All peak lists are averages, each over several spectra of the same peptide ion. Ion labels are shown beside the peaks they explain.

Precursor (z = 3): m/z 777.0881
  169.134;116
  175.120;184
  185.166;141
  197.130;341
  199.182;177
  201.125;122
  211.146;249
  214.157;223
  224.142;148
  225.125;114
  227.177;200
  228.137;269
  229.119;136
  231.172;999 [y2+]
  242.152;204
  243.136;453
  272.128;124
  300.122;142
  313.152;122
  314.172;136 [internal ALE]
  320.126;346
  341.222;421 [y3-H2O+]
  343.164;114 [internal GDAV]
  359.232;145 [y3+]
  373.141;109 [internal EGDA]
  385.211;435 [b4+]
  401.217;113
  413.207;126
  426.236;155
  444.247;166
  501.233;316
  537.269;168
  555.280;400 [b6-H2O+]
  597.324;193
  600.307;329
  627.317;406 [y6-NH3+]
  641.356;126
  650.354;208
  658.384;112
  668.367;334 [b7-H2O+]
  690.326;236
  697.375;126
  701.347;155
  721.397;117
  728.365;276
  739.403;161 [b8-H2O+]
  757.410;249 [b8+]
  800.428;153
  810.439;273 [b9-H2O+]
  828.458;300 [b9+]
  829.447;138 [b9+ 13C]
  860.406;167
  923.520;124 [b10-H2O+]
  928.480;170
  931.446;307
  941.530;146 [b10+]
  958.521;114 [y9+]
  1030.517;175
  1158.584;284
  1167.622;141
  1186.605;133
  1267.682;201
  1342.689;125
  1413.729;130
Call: AALESTLAAITESLKEGDAVQLV [fairly confident, 90%]
Modifications: none
Chemical formula: C101H173N25O37
Explained intensity: 36%
Backbone bonds with an ion: 7 of 22
Protein: DNA-binding protein HU-alpha (hupA, P0ACF0)
Location: 23-45

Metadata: Taxon: Escherichia coli. Fragmentation type: HCD.